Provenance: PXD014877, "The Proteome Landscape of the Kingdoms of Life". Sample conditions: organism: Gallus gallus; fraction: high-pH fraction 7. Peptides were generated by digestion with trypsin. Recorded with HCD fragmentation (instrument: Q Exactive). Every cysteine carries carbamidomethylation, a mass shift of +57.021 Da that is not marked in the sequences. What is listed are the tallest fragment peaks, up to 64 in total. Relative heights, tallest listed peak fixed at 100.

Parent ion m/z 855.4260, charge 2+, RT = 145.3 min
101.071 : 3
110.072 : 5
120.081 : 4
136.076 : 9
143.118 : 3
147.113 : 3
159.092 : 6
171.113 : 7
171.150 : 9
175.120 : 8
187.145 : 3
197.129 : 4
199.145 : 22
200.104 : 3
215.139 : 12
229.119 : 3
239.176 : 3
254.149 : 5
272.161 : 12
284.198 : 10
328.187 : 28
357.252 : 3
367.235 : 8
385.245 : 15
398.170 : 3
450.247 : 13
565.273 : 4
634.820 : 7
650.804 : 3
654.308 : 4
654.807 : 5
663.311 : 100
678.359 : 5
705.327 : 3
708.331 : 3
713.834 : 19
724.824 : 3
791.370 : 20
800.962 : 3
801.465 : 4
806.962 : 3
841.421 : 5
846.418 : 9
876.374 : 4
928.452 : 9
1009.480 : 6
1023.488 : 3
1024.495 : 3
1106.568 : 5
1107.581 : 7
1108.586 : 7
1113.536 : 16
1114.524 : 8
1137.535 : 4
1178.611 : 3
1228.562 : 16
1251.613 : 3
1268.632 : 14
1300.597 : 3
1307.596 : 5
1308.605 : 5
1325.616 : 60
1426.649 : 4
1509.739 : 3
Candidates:
1. LGITPDGQSYLDQFR | 0.95
PTMs: none | Calculated mass: 1708.8420 Da | Precursor mass error: -2.7 ppm | Share of listed intensity explained: 66% | Cleavages seen: 11 of 14 | Observed mass: 1708.837 Da | Order not shown by the fragments: L1-G2, G7-Q8, Q13-F14
Identified fragments: {"175.120": "y1", "450.247": "y3", "565.273": "y4", "678.359": "y5", "841.421": "y6", "928.452": "y7", "1113.536": "y9", "1228.562": "y10", "1325.616": "y11", "663.311": "y11++", "713.834": "y12++", "171.113": "b2", "284.198": "b3", "385.245": "b4", "1307.596": "y11-H2O", "654.308": "y11-H2O++", "705.327": "y12-NH3++", "367.235": "b4-H2O", "143.118": "a2", "357.252": "a4", "846.418": "p-H2O++", "187.145": "internal-IT-CO", "197.129": "internal-IT-H2O", "215.139": "internal-IT", "229.119": "internal-LD", "254.149": "internal-GIT-H2O", "272.161": "internal-GIT", "398.170": "internal-PDGQ", "101.071": "Imm-Q", "120.081": "Imm-F", "136.076": "Imm-Y", "654.807": "y11-H2O++ M+1", "1308.605": "y11-H2O M+1"}